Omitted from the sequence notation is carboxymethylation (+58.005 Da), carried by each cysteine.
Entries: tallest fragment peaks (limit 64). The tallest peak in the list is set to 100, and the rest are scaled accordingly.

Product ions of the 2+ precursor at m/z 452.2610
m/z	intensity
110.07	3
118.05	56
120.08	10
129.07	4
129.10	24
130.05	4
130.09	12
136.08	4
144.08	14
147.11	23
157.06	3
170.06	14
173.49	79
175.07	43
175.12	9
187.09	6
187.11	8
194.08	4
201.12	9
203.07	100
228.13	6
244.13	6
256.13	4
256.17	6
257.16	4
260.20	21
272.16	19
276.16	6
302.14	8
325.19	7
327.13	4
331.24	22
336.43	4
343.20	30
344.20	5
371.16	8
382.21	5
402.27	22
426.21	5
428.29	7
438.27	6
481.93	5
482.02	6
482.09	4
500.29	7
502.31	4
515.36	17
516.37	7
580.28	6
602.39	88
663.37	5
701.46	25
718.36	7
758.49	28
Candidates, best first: {"DSVTAILGK": 0.80}
Precursor neutral mass: 902.507 Da
Assignments:
- y1, 147.11
- y6, 602.39
- y7, 701.46
- b2, 203.07
- b3, 302.14
- y1-H2O, 129.10
- y1-NH3, 130.09
- y2-NH3, 187.11
- a2, 175.07
- int. VTA, 272.16

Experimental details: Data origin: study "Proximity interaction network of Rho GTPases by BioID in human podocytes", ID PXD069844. The sample comes from Homo sapiens. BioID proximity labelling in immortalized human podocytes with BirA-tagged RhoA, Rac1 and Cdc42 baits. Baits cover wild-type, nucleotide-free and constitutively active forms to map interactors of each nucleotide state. Sample conditions: material: immortalized podocytes, streptavidin pulldown; treatment: BioID bait Rac1; genotype: wild type. Digestion: trypsin. Measurements were performed with Orbitrap Fusion as the instrument.